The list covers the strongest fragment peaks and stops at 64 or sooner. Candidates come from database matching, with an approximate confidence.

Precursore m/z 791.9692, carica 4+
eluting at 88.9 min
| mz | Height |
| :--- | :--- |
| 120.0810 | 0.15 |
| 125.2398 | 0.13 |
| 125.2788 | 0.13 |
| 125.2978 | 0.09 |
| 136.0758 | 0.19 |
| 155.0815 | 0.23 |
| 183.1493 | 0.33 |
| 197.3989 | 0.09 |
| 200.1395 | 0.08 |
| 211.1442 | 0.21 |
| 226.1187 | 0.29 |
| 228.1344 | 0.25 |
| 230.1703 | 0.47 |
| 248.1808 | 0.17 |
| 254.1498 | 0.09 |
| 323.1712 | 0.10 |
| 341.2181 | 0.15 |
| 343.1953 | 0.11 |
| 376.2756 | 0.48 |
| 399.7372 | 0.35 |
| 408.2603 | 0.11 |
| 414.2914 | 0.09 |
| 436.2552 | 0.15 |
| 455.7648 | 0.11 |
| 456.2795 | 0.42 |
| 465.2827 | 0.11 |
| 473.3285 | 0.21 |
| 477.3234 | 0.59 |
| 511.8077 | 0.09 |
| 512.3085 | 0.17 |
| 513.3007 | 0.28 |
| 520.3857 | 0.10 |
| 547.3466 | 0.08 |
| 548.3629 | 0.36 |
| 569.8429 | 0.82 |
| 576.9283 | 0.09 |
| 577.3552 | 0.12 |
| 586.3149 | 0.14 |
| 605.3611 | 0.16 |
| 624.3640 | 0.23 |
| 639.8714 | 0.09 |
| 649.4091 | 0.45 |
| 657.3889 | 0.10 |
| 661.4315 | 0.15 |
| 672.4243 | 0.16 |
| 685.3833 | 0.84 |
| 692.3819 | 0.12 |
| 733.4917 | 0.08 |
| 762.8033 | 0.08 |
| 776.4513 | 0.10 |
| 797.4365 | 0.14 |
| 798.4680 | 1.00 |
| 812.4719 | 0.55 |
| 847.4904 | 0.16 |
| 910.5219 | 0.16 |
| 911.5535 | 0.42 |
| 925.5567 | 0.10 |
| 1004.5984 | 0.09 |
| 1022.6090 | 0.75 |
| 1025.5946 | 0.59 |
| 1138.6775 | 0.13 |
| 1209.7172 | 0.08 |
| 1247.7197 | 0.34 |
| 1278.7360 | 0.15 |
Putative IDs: {"[+229.1629]-GGQGGVIINIASLAGLGPLPGAPIYTATK[+229.1629]": "99%"}
PTMs: a TMT 6/10/11-plex tag on the N-terminus and a TMT 6/10/11-plex tag on K29; Chemical formula: C139[13C]8H244N34[15N]2O40; Mass error: +3.2 ppm; Bonds covered: 15 of 28; Organism: Gadus morhua; Precursor neutral mass: 3163.848 Da; Order not shown by the fragments: G1-G5, S12-L19, P20-A22
Marked peaks: b7 798.4680, b6 685.3833, y7 1022.6090, b9 1025.5946, y2 477.3234, y5 812.4719, y1 376.2756, whole tag 230.1703, y4 649.4091, b8 911.5535, y3 548.3629, y10 1247.7197, int PL-CO 183.1493, int PGA 226.1187, int IN 228.1344, y10++ 624.3640, int GP 155.0815, int PL 211.1442, Y immonium 136.0758, int PLPGA 436.2552, b12-H2O 1278.7360, int IIN 341.2181, b5 586.3149, b10 1138.6775, int ASLA 343.1953, y6 925.5567, a6 657.3889, int PGAP 323.1712, y7++ 511.8077, y7-H2O 1004.5984, b11 1209.7172, int IN-CO 200.1395

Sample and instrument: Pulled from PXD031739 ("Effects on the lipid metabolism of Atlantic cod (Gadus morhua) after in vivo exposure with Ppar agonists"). The sample was taken from Gadus morhua. The protease used was trypsin. The spectra come from Q Exactive, and fragmentation was by HCD.